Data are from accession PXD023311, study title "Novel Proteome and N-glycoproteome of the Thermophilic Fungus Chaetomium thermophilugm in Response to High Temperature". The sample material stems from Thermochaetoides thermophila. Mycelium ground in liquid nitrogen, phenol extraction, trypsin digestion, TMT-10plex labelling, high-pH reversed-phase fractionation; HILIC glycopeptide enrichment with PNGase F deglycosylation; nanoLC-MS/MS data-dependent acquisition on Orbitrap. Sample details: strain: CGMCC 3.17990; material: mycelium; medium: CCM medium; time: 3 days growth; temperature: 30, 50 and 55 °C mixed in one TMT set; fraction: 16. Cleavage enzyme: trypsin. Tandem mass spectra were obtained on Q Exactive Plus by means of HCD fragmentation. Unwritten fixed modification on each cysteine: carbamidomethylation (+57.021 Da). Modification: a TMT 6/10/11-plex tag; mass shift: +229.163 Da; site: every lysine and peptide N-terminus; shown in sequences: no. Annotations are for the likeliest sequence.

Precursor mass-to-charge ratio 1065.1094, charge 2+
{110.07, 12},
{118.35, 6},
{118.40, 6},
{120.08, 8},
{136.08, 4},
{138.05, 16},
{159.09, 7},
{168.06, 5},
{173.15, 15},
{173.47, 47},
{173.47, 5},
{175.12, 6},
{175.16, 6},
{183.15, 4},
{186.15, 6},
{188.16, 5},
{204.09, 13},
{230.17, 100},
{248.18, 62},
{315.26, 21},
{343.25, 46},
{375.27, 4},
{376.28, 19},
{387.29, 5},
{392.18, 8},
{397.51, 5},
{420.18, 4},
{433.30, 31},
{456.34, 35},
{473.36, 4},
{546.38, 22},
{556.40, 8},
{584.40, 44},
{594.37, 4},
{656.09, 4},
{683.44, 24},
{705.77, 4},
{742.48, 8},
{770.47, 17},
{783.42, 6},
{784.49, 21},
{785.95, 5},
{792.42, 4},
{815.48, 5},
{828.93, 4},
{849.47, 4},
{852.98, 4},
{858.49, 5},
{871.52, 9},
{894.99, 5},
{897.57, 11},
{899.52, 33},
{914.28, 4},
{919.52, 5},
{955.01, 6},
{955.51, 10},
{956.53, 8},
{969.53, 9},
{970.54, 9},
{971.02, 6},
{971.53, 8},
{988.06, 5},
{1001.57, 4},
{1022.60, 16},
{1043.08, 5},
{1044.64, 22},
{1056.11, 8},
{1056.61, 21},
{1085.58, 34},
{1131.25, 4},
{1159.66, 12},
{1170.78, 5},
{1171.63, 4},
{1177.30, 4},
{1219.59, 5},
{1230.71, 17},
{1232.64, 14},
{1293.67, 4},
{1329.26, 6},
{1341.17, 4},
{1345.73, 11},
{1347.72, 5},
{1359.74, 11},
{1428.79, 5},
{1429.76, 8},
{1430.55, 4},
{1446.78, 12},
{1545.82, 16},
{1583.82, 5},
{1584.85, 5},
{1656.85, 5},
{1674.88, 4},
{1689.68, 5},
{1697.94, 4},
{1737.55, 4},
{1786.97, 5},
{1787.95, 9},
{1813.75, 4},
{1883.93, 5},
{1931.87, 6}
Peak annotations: none made
Sequence: unassigned
Measured neutral mass: 2128.204 Da